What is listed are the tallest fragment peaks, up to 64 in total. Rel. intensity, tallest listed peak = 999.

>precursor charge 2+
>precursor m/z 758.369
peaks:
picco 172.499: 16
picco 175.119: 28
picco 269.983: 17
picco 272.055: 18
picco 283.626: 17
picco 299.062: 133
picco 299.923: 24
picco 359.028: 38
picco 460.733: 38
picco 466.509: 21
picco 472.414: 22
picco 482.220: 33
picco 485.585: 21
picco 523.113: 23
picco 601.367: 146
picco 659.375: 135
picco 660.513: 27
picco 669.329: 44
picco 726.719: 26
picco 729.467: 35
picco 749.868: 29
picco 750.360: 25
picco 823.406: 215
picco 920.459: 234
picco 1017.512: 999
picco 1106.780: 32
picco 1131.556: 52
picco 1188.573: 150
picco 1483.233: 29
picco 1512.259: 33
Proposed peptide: GAAGAGGGPPPGPPGAGDR, fairly high
Intensity explained: 66%
Cleavages seen: 7 of 18
From protein: Far upstream element-binding protein 2 (Khsrp, Q3U0V1)
Precursor neutral mass: 1514.723 Da
Specificity: one end was not made by the enzyme
Order not shown by the fragments: G1-A5, P11-G12, P13-D18
Fragment ions:
m/z 175.119: y1+
m/z 460.733: y10++
m/z 669.329: y7+
m/z 823.406: y9+
m/z 920.459: y10+
m/z 1017.512: y11+
m/z 1131.556: y13+
m/z 1188.573: y14+

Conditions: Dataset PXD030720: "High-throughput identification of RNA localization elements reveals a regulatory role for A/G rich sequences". organism=Mus musculus. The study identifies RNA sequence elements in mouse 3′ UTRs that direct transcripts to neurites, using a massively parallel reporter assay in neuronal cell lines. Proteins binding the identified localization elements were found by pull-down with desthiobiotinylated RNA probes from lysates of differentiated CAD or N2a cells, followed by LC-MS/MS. The peptides result from digestion with trypsin. The experiment used Q Exactive HF as its mass spectrometer. Processing: isotope clusters collapsed and converted to charge 1; other peaks left as measured.